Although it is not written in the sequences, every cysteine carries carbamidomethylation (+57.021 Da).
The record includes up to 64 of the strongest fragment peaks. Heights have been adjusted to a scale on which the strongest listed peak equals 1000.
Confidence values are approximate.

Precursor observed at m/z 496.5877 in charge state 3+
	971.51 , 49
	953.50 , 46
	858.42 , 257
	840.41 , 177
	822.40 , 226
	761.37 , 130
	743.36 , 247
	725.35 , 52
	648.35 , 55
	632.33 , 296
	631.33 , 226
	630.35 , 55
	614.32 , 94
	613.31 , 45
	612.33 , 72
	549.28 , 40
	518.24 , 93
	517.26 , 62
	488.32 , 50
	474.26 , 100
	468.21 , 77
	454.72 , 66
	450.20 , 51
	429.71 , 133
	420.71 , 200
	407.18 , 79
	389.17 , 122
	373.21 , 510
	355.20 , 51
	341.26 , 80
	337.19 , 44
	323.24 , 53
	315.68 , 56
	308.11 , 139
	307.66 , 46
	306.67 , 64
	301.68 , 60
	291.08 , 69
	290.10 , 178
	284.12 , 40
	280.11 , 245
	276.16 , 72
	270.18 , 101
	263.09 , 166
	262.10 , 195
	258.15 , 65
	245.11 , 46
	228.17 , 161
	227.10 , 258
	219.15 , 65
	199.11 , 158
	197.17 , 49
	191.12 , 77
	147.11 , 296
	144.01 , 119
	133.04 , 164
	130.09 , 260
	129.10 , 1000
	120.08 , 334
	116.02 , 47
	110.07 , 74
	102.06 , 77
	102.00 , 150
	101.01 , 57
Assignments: no assignments
Assignment: unidentified
Observed mass: 1486.741 Da

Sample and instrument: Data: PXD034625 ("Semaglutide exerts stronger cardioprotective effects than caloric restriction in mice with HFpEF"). This sample is of Mus musculus origin. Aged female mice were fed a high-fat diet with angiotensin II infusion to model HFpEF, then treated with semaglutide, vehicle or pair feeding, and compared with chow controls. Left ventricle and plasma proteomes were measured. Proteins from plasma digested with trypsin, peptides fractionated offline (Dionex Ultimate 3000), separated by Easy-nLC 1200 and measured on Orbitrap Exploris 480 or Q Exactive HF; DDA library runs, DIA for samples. Recorded for this sample: material: blood plasma. The peptides come from proteins digested with trypsin. Fragmentation was carried out by HCD.